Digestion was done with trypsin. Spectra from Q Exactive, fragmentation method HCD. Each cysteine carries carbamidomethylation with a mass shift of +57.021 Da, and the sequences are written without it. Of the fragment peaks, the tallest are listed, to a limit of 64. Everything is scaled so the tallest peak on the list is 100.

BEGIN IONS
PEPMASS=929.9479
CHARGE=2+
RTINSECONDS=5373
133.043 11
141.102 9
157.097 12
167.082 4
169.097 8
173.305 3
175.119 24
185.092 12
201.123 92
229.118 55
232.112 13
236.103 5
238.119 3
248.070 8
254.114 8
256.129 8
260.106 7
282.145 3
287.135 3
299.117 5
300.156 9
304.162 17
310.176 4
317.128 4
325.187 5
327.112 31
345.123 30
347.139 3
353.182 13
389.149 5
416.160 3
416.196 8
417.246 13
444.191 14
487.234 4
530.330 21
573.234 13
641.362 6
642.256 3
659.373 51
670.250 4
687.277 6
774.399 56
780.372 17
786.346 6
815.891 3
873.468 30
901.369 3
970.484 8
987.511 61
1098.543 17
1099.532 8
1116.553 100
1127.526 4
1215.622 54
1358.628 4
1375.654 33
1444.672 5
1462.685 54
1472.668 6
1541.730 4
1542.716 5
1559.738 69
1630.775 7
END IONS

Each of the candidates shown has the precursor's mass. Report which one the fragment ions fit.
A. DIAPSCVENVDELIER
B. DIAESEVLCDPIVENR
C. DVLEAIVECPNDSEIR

A, i.e. DIAPSCVENVDELIER. Matches (b and y ions) = 18 for A, 7 for B and 3 for C.

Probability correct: 99%
Fragment matches:
- 1116.553: y9
- 201.123: a2
- 1559.738: y13
- 987.511: y8
- 774.399: y6
- 229.118: b2
- 1462.685: y12
- 1215.622: y10
- 659.373: y5
- 1375.654: y11
- 327.112: internal-PSC-H2O
- 873.468: y7
- 345.123: internal-PSC
- 175.119: y1
- 530.330: y4
- 780.372: y13^2
- 304.162: y2
- 1098.543: y9-H2O
- 444.191: internal-PSCV
- 573.234: internal-PSCVE
- 417.246: y3
- 232.112: internal-CV-CO
- 185.092: internal-PS
- 157.097: internal-PS-CO
- 133.043: immonium C(cam)
- 141.102: internal-AP-CO
- 300.156: b3
- 970.484: y8-NH3
- 256.129: internal-APS
- 248.070: internal-SC
- 169.097: internal-AP
- 1099.532: y9-NH3
- 1630.775: y14
- 260.106: internal-CV
- 687.277: internal-PSCVEN
- 641.362: y5-H2O
- 389.149: internal-CVE
- 1542.716: y13-NH3
- 1444.672: y12-H2O
- 1541.730: y13-H2O
- 1358.628: y11-NH3
- 167.082: internal-PS-H2O
- 238.119: internal-APS-H2O
- 287.135: y2-NH3
- 416.160: internal-APSC
- 815.891: y14^2
- 282.145: b3-H2O
- 347.139: internal-SCV